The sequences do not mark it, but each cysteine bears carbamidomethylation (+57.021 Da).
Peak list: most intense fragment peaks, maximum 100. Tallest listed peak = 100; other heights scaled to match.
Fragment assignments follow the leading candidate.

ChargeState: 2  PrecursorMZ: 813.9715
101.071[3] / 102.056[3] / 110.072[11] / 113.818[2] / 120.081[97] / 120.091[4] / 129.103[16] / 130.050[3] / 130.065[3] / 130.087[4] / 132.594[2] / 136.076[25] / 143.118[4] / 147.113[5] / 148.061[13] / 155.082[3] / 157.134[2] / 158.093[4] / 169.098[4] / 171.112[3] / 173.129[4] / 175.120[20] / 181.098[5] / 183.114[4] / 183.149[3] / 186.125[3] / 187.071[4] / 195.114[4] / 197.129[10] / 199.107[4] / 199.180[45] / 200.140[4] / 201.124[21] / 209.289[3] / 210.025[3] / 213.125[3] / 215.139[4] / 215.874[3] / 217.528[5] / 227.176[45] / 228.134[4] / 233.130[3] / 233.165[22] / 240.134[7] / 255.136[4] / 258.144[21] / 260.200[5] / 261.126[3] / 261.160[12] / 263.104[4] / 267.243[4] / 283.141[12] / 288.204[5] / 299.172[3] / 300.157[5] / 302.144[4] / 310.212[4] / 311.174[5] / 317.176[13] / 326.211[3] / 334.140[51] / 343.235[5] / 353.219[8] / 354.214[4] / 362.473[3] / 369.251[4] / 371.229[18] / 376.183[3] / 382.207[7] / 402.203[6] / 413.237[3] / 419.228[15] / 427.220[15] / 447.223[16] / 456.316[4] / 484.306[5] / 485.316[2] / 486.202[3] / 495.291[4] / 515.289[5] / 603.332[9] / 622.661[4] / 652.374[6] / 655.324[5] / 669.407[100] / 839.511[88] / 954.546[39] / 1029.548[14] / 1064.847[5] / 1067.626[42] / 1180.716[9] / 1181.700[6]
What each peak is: 175.12 y1 +R | 288.20 y2 +I | 669.41 y6 | 839.51 y8 +GI | 954.55 y9 +D | 1067.63 y10 +L | 1180.72 y11 +L | 187.07 b2 +AD | 334.14 b3 +F | 447.22 b4 +I | 158.09 y1-NH3 | 652.37 y6-NH3 | 419.23 a4 | 143.12 internal GI-CO | 169.10 internal PA | 171.11 internal GI | 199.18 internal IL-CO | 227.18 internal IL | 233.17 internal FI-CO | 261.16 internal FI | 263.10 internal DF | 283.14 internal PAN | 382.21 internal PANV | 495.29 internal PANVI | 120.08 immonium F
Peptide candidates: {"ADFILLDGIPANVIR": "fairly confident"}
Molecular formula: C75H123N19O21
Bond coverage: 9 of 14
Protein: Polyunsaturated fatty acid lipoxygenase ALOX12 (Alox12, P39655)
Order not shown by the fragments: A1-D2, G8-I9, P10-V13

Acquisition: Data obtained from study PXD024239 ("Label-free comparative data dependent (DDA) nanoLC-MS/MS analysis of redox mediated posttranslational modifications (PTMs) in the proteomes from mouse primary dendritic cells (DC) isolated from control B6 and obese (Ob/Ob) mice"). Organism: Mus musculus. Proteins were digested with trypsin. These spectra were measured on Q Exactive HF.